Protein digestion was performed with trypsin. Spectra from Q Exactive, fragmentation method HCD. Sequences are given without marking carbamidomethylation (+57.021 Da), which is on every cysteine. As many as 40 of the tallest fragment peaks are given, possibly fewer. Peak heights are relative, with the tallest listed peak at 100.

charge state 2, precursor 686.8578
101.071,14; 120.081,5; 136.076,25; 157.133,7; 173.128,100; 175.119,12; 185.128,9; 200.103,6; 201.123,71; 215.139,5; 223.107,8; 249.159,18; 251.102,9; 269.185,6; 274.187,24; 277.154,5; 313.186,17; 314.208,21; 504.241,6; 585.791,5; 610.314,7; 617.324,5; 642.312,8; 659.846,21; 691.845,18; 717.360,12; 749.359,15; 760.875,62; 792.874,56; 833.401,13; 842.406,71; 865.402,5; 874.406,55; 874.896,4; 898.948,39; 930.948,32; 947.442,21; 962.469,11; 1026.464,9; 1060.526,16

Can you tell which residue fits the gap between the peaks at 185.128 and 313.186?
The match is glutamine (Q): gap 128.058, residue mass 128.059.

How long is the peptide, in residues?
Its length is 12 residues.

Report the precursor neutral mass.
Subtract 1.00728 from the m/z and multiply the result by 2: 1371.701 Da.

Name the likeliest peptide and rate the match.
IAQLNDTIDDVR
Certainty: 0.99
Also possible: none

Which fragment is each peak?
175.119 → y1
274.187 → y2
504.241 → y4
617.324 → y5
833.401 → y7
947.442 → y8
1060.526 → y9
185.128 → b2
313.186 → b3
585.791 → y10-H2O 2+
157.133 → a2
101.071 → immonium Q

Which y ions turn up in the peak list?
y1, y2, y4, y5, y7, y8 and y9.

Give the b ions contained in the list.
b2 and b3.